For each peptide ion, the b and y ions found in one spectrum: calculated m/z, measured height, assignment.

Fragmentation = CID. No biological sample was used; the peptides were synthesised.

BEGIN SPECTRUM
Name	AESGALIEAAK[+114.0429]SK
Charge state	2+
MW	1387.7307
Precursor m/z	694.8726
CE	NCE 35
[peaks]
	201.0870; 1 = b2
	234.1448; 7 = y2
	288.1190; 3 = b3
	345.1405; 2 = b4
	416.1776; 10 = b5
	476.2827; 35 = y3
	522.8060; 3 = y9²⁺
	529.2617; 29 = b6
	547.3198; 36 = y4
	551.3168; 3 = y10²⁺
	594.8328; 53 = y11²⁺
	618.3569; 46 = y5
	621.8199; 2 = b12²⁺
	642.3457; 30 = b7
	659.3541; 3 = y12²⁺
	747.3995; 100 = y6
	771.3883; 15 = b8
	842.4254; 18 = b9
	860.4836; 79 = y7
	913.4625; 16 = b10
	973.5677; 39 = y8
	1044.6047; 4 = y9
	1101.6262; 6 = y10
	1155.6005; 19 = b11
	1188.6583; 9 = y11
	1242.6324; 6 = b12
END SPECTRUM

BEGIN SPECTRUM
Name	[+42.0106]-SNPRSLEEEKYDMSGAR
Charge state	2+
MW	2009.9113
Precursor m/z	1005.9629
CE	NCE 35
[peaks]
	303.1775; 1 = y3
	390.2096; 4 = y4
	497.2467; 9 = b4
	521.2501; 100 = y5
	542.7489; 1 = b9²⁺
	584.2787; 4 = b5
	606.7964; 1 = b10²⁺
	636.2770; 10 = y6
	688.3281; 5 = b11²⁺
	697.3628; 7 = b6
	714.3272; 1 = y12²⁺
	745.8416; 2 = b12²⁺
	757.8432; 2 = y13²⁺
	799.3403; 13 = y7
	811.3618; 1 = b13²⁺
	826.4053; 35 = b7
	835.8938; 2 = y14²⁺
	854.8778; 5 = b14²⁺
	883.3885; 1 = b15²⁺
	884.4202; 41 = y15²⁺
	918.9070; 2 = b16²⁺
	927.4353; 34 = y8
	941.4416; 6 = y16²⁺
	955.4479; 28 = b8
	1056.4779; 27 = y9
	1084.4906; 29 = b9
	1185.5205; 24 = y10
	1212.5854; 9 = b10
	1314.5631; 7 = y11
	1375.6488; 4 = b11
	1427.6471; 5 = y12
	1490.6758; 75 = b12
	1514.6792; 11 = y13
	1621.7163; 2 = b13
	1708.7483; 1 = b14
	1836.8069; 5 = b16
END SPECTRUM

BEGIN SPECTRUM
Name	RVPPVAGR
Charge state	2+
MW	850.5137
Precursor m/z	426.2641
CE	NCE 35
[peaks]
	175.1190; 20 = y1
	201.6266; 5 = y4²⁺
	225.6448; 2 = b4²⁺
	232.1404; 1 = y2
	250.1530; 8 = y5²⁺
	256.1768; 22 = b2
	275.1790; 1 = b5²⁺
	298.6794; 39 = y6²⁺
	303.1775; 5 = y3
	310.6976; 5 = b6²⁺
	339.2083; 3 = b7²⁺
	348.2136; 23 = y7²⁺
	353.2296; 4 = b3
	402.2459; 12 = y4
	499.2987; 18 = y5
	549.3508; 35 = b5
	596.3515; 100 = y6
	620.3879; 28 = b6
	677.4093; 30 = b7
	695.4199; 55 = y7
END SPECTRUM

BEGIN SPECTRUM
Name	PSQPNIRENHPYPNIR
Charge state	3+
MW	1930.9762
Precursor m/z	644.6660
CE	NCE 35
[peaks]
	313.1506; 4 = b3
	331.6847; 3 = y5²⁺
	380.2110; 8 = y6²⁺
	397.2194; 1 = b7²⁺
	448.7405; 3 = y7²⁺
	461.7407; 1 = b8²⁺
	499.2987; 19 = y4
	505.7620; 9 = y8²⁺
	518.7621; 1 = b9²⁺
	524.2463; 3 = b5
	570.2833; 4 = y9²⁺
	587.2916; 39 = b10²⁺
	635.8180; 72 = b11²⁺
	637.3304; 33 = b6
	662.3621; 4 = y5
	704.8759; 4 = y11²⁺
	717.3497; 10 = b12²⁺
	759.4148; 43 = y6
	761.8973; 7 = y12²⁺
	765.8760; 1 = b13²⁺
	793.4315; 3 = b7
	810.4237; 100 = y13²⁺
	822.8975; 4 = b14²⁺
	874.4530; 12 = y14²⁺
	879.4395; 5 = b15²⁺
	896.4737; 1 = y7
	917.9690; 23 = y15²⁺
	922.4741; 10 = b8
	1036.5171; 3 = b9
	1173.5759; 7 = b10
END SPECTRUM